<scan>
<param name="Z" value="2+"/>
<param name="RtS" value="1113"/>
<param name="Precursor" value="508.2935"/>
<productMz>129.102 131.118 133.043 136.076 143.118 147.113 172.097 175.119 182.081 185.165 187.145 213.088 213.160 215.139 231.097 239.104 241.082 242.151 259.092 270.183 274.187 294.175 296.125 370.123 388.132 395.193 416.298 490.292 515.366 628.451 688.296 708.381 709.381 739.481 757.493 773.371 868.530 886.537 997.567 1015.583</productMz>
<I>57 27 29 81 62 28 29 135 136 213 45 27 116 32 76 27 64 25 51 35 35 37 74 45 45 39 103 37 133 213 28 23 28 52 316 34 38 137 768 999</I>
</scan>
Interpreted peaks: y1 (175.119), y2 (274.187), y3 (416.298), y4 (515.366), y5 (628.451), y6 (757.493), y7 (886.537), b2 (259.092), b3 (388.132), y6-H2O (739.481), y7-H2O (868.530), b2-H2O (241.082), b3-H2O (370.123), a2 (231.097), parent (1015.583)
Candidate: EEELVK(me)VR
Assignment confidence: strong, 90%
Modified residues: methylation on K6; Chemical formula: C44H78N12O15; Theoretical neutral mass: 1014.5710 Da; Share of listed intensity explained: 55%; Bond coverage: 7 of 7; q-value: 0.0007; Protein match: Myosin-9 (MYH9, P35579); Stretches of unproven order: none

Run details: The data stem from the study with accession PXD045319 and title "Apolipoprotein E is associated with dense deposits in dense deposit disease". The sample comes from Homo sapiens. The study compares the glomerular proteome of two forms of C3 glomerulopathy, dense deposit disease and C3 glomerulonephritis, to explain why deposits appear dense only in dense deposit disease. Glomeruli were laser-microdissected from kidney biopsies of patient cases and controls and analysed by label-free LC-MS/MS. Experimental condition: material: laser-microdissected glomeruli (FFPE kidney biopsy). Digested with trypsin.